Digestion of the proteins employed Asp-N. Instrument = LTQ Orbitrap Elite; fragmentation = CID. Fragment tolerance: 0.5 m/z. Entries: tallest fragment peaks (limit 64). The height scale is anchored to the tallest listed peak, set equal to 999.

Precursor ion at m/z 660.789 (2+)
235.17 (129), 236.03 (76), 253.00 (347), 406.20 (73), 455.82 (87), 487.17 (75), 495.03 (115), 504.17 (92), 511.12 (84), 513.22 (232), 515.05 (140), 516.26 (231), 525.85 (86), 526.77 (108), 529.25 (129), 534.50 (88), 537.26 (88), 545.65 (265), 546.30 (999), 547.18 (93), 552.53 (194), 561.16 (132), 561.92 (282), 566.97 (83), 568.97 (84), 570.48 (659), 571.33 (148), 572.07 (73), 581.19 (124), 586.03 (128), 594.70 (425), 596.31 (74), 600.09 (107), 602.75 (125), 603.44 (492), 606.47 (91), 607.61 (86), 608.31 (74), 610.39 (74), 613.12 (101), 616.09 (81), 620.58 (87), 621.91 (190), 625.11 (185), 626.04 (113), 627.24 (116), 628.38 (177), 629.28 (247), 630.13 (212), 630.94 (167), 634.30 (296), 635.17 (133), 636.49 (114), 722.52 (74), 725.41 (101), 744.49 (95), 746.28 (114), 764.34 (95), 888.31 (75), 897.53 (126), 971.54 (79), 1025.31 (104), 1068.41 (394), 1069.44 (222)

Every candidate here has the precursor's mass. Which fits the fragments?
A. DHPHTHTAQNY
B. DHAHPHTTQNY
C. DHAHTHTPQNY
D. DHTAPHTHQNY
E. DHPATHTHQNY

Answer: A
Totals of matched b and y ions: 13 for A, 9 for B, 10 for C, 9 for D and 10 for E.

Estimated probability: 99%
Fragment assignments: 235.17 [b2-H2O]; 253.00 [b2]; 406.20 [y3-H2O]; 487.17 [b4]; 495.03 [y4]; 570.48 [b10^2+]; 596.31 [y5]; 603.44 [y10^2+]; 725.41 [b6]; 897.53 [b8]; 971.54 [y8]; 1025.31 [b9]; 1068.41 [y9]; 1069.44 [y9 13C]